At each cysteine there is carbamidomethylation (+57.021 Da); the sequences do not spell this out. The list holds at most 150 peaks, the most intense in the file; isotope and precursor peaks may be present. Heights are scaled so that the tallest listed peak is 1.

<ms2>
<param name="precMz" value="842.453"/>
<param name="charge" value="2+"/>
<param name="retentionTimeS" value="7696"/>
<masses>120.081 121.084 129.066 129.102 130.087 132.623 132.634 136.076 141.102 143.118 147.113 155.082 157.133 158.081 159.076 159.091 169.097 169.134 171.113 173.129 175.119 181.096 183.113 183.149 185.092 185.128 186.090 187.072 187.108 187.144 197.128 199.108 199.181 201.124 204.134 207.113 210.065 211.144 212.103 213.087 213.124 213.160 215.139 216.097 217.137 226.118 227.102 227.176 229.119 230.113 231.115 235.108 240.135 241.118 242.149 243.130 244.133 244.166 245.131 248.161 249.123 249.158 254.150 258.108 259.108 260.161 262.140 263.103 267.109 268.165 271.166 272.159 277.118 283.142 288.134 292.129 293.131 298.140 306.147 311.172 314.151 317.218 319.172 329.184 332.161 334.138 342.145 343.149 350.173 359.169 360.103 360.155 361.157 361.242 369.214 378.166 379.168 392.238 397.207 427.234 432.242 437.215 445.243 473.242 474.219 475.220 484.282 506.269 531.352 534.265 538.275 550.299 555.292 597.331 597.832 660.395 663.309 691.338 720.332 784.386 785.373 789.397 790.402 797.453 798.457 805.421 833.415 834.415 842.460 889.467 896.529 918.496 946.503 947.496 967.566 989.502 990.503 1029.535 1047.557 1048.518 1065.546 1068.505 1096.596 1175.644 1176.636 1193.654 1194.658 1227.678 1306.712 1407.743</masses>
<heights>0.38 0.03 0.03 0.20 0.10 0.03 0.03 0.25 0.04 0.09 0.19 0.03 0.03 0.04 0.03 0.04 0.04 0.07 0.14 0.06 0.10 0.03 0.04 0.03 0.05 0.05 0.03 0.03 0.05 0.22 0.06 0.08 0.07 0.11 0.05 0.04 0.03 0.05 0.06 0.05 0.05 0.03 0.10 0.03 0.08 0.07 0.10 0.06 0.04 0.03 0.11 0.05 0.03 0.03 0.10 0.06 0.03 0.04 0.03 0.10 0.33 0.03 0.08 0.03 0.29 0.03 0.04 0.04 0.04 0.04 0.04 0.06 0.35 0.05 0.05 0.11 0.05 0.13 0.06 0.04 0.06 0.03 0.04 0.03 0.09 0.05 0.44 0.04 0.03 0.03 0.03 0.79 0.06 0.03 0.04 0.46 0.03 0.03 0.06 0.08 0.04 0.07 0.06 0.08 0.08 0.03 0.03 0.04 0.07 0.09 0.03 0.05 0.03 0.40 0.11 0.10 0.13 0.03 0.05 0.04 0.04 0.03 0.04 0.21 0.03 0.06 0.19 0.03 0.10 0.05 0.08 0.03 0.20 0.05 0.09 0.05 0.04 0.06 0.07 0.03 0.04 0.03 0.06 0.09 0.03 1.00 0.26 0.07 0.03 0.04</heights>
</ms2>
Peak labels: [(147.113, "y1 +K"), (248.161, "y2 +T"), (361.242, "y3 +L"), (531.352, "y5 +GL"), (660.395, "y6 +E"), (797.453, "y7 +H"), (896.529, "y8 +V"), (967.566, "y9 +A"), (484.282, "y9^2"), (1096.596, "y10 +E"), (1193.654, "y11 +P"), (597.331, "y11^2"), (277.118, "b2 +EF"), (378.166, "b3 +T"), (129.102, "y1-H2O"), (130.087, "y1-NH3"), (1175.644, "y11-H2O"), (259.108, "b2-H2O"), (360.155, "b3-H2O"), (473.242, "b4-H2O"), (249.123, "a2"), (350.173, "a3"), (143.118, "internal-AV-CO"), (159.076, "internal-EG-CO"), (171.113, "internal-AV"), (183.149, "internal-IP-CO"), (187.072, "internal-EG"), (187.144, "internal-TI-CO"), (197.128, "internal-TI-H2O"), (199.108, "internal-PE-CO"), (199.181, "internal-LL-CO"), (211.144, "internal-IP"), (215.139, "internal-TI"), (227.102, "internal-PE"), (227.176, "internal-LL"), (267.109, "internal-HE"), (298.140, "internal-PEA"), (397.207, "internal-PEAV"), (437.215, "internal-EAVH"), (534.265, "internal-PEAVH"), (663.309, "internal-PEAVHE"), (120.081, "immonium F"), (121.084, "immonium F 13C"), (361.157, "b3-H2O 13C"), (379.168, "b3 13C"), (597.832, "y11^2 13C"), (798.457, "y7 13C"), (1194.658, "y11 13C")]
Hits:
1. EFTIPEAVHEGLLTK [0.99]
Elemental formula: C77H122N18O24 | Calculated mass: 1682.8879 Da | Cleavages seen: 12 of 14

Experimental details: Organisms in this study: Caenorhabditis elegans and Homo sapiens. The proteins were cleaved with trypsin. Measured on Q Exactive HF (HCD).